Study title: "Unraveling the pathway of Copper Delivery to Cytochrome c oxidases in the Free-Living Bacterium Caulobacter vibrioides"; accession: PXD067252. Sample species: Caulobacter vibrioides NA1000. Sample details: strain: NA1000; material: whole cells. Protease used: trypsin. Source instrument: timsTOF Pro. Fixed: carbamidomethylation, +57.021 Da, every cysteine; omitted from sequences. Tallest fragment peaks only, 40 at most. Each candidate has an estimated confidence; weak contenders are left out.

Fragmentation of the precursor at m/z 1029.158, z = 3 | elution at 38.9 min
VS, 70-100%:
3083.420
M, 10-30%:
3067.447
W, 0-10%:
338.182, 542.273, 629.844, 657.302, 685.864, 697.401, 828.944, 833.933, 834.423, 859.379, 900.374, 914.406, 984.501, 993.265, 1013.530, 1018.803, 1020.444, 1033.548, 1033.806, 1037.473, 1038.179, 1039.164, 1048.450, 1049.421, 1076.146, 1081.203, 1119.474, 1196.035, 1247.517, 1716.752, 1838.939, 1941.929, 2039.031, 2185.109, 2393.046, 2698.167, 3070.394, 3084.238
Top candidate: VKGPQVSPGYLDQPEATAQAFDEDGFYR [very likely, 90%]
Modified residues: none; Molecular formula: C138H201N35O46; Monoisotopic mass: 3084.4465 Da; Share of listed intensity explained: 13%; Bond coverage: 10 of 27; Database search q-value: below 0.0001; Protein: Feruloyl-CoA synthetase (CCNA_00395, A0A0H3C4G9); Protein's organism: Caulobacter vibrioides; Observed mass: 3084.452 Da; Order not shown by the fragments: V1-Y10, L11-Q13, P14-A16, T17-A18, D22-E23, G25-F26, Y27-R28
Peak assignments:
1247.517 → y10
1119.474 → y9
1716.752 → y15
1048.450 → y8
1838.939 → b18
2185.109 → b21
542.273 → y4
914.406 → y16-NH3 2+
657.302 → y5
833.933 → b16 2+
1013.530 → b10
338.182 → y2